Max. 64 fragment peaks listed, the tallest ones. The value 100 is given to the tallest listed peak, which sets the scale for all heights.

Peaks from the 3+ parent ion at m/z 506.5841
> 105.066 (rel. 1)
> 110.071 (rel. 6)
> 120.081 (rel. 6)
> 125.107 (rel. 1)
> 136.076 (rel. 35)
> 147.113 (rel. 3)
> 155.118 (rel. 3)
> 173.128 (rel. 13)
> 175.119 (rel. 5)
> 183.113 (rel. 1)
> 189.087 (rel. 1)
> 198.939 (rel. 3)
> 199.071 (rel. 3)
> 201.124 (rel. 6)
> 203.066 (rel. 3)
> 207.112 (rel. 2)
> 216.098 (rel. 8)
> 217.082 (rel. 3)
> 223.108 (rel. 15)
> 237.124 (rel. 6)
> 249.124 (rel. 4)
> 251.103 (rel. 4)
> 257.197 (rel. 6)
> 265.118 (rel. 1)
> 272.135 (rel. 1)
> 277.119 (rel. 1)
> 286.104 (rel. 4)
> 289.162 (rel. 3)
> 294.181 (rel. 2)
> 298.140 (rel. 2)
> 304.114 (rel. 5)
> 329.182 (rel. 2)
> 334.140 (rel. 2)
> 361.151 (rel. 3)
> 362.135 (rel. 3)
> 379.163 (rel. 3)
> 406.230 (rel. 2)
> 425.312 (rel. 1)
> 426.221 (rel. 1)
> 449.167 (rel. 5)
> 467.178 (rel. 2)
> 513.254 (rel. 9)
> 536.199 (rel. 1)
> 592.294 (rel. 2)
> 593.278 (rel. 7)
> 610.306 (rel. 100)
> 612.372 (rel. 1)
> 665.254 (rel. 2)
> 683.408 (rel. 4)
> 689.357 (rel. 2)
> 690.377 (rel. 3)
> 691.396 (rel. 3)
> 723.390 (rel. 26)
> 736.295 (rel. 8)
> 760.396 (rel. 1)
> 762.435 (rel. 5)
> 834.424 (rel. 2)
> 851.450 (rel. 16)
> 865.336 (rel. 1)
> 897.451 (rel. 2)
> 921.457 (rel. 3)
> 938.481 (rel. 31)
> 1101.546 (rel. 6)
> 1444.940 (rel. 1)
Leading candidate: LSDTYSQLPSHNR
Estimated probability: 0.99
Modifications: none | Molecular formula: C64H100N20O23 | Precursor mass error: +2.3 ppm | Matched intensity: 80% | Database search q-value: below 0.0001 | Protein: PUR-alpha-like protein (PUR-alpha, Q9NGC4) | Position in protein: 76-88 | Organism: Schistosoma mansoni | Neutral mass: 1516.730 Da | Order taken from the database: L1-S2, D3-T4
Annotated peaks:
175.119 → y1
289.162 → y2
426.221 → y3
513.254 → y4
610.306 → y5
723.390 → y6
851.450 → y7
938.481 → y8
1101.546 → y9
201.124 → b2
272.135 → y2-NH3
592.294 → y5-H2O
593.278 → y5-NH3
834.424 → y7-NH3
921.457 → y8-NH3
183.113 → b2-H2O
298.140 → b3-H2O
173.128 → a2
189.087 → int DT-CO
199.071 → int DT-H2O
203.066 → int SD
216.098 → int SQ
217.082 → int DT
223.108 → int YS-CO
237.124 → int TY-CO
251.103 → int YS
265.118 → int TY
286.104 → int SDT-H2O
304.114 → int SDT
361.151 → int YSQ-H2O
379.163 → int YSQ
467.178 → int SDTY
110.071 → imm(H)
136.076 → imm(Y)
Probable co-eluting peptide: KAEIGIAM[Oxidation]GSGTAVAK (3+, m/z 507.28): y1 147.113, b3 329.182, b6 612.372, b7 683.408, y8 690.377

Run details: The specimen is from Schistosoma mansoni. The sample: material: esophageal fragment; time: adult, 45 days after mouse infection. The proteins underwent trypsin digestion.